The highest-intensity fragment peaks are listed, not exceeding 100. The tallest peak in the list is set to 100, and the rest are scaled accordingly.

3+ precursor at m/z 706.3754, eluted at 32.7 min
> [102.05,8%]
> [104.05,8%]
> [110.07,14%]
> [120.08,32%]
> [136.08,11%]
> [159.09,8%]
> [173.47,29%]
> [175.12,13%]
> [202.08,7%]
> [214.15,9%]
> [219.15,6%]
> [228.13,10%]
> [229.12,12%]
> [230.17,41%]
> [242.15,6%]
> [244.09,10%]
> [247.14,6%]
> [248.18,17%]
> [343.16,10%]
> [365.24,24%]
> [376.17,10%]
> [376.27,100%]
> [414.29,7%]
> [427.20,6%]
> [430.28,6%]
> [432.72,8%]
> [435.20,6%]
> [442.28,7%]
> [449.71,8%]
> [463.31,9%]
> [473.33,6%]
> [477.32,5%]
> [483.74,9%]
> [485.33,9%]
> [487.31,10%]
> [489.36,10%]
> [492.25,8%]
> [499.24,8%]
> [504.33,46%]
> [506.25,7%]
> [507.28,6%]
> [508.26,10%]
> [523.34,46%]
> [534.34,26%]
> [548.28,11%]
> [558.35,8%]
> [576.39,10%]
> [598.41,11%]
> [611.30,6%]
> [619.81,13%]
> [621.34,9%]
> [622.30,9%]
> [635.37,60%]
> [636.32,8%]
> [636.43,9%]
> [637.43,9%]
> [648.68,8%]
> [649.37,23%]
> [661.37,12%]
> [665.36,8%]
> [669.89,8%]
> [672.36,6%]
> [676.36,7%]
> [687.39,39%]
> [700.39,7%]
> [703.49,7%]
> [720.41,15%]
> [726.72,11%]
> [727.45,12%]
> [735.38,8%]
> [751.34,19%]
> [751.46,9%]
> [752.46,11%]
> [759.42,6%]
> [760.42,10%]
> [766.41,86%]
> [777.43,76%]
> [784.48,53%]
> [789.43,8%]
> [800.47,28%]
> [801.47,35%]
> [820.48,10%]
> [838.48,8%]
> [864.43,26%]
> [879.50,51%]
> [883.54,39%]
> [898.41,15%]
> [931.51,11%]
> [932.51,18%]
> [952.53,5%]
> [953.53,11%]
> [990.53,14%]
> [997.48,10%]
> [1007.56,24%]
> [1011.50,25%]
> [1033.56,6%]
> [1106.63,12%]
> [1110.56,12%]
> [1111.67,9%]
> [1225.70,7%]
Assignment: [TMT6plex]-IDYNEFVQLMMQK[TMT6plex] 0.99
PTMs: a TMT 6/10/11-plex tag on the N-terminus and a TMT 6/10/11-plex tag on K13 | Molecular formula: C90[13C]8H155N19[15N]2O26S2 | Calculated monoisotopic mass: 2116.1103 Da | Intensity explained: 36% | Backbone bonds with an ion: 10 of 12 | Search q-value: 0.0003 | Order taken from the database: I1-Y3
Annotated peaks: 376.27 y1 | 504.33 y2 | 635.37 y3 | 766.41 y4 | 879.50 y5 | 1007.56 y6 | 1106.63 y7 | 621.34 b3 | 735.38 b4 | 864.43 b5 | 1011.50 b6 | 1110.56 b7 | 487.31 y2-NH3 | 990.53 y6-NH3 | 430.28 a2 | 376.17 internal LMM | 102.05 immonium E | 104.05 immonium M | 120.08 immonium F | 136.08 immonium Y | 230.17 cleaved tag

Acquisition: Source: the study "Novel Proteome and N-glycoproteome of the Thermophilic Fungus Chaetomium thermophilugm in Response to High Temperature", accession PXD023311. Taxonomy: Thermochaetoides thermophila. The peptides come from proteins digested with trypsin. The instrument in this experiment was Q Exactive Plus; ions were fragmented by HCD.